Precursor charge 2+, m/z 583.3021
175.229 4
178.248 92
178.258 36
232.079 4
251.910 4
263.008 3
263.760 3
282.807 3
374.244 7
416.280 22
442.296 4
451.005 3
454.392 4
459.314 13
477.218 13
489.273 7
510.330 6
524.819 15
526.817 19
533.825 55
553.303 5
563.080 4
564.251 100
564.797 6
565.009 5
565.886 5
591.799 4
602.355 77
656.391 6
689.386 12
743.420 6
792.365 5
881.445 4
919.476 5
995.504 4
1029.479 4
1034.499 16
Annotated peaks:
564.251: y5+
602.355: b5+
1034.499: b9+
477.218: y4+
689.386: b6+
374.244: b3+
489.273: b4+
919.476: b8+
792.365: y7+
Likeliest peptide: FLLDISETDL
How sure: 99%
Modified residues: none
Elemental formula: C53H84N10O19
Backbone bonds with an ion: 6 of 9
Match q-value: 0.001
Source protein: Filamin-B (FLNB, O75369)
Location: 1926-1935
Taxon: Homo sapiens
Order not shown by the fragments: F1-L3, E7-T8

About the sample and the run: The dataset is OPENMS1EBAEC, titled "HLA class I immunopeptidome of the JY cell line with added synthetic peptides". The sample originates from Homo sapiens. Sample conditions: strain: JY cell line. The samples were not digested with a protease. Fragmentation mode: CID.